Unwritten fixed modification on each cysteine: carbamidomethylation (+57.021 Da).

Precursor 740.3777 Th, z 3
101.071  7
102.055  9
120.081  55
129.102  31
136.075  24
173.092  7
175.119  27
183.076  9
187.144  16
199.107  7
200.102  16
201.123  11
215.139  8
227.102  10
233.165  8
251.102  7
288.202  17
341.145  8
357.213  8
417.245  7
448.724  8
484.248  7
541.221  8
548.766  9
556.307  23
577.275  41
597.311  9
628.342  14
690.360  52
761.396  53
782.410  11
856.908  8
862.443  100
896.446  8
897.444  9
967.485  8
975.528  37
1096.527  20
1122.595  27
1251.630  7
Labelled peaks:
imm. Q: 101.071
imm. E: 102.055
imm. F: 120.081
int(TA): 173.092
y1: 175.119
b2-NH3: 183.076
int(LT-CO): 187.144
int(PE-CO): 199.107
b2: 200.102
int(LT): 215.139
int(PE): 227.102
y2: 288.202
int(PEN): 341.145
int(KID): 357.213
y3: 417.245
b8 2+: 448.724
b9 2+: 484.248
int(PENAE): 541.221
b10 2+: 548.766
b5: 556.307
y4: 577.275
y5: 690.360
y6: 761.396
b7: 782.410
y7: 862.443
b8: 896.446
b8 13C: 897.444
b9: 967.485
y8: 975.528
b10: 1096.527
y9: 1122.595
y10: 1251.630
ID: AQKIDPENAEFLTALCELR with an M+1 precursor
Confidence: 0.90
Alternatives: nothing close
PTMs: only the fixed ones
Chemical formula: C96H156N26O32S
Calculated monoisotopic mass: 2217.1100 Da
Matched intensity: 85%
Backbone bonds with an ion: 14 of 18
Precursor neutral mass: 2218.111 Da (M+1 peak)

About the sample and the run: The sample was prepared from Homo sapiens. Conditions of this sample: material: cell line; strain: OVCA433. The peptides result from digestion with trypsin. The technique used to fragment the peptides was HCD.